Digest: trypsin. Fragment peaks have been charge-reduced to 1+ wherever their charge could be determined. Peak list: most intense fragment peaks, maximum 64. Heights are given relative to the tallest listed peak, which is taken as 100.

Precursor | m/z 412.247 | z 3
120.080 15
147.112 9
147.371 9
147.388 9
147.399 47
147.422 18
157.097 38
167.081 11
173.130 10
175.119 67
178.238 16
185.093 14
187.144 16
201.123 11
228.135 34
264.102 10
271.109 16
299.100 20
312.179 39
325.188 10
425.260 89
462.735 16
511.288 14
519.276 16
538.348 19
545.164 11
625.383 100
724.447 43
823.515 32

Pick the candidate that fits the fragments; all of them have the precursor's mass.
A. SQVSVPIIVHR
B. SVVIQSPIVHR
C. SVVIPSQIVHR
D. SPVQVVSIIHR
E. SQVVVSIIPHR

D
Matches (b and y ions) = 2 for A, 2 for B, 2 for C, 9 for D and 2 for E.

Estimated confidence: 99%
Matched peaks:
a2	157.10
b2-H2O	167.08
SI-CO internal	173.13
y1	175.12
b2	185.09
SI internal	201.12
VQ internal	228.14
y2	312.18
PVQ internal	325.19
y3	425.26
b5	511.29
y4	538.35
y5	625.38
y6	724.45
y7	823.52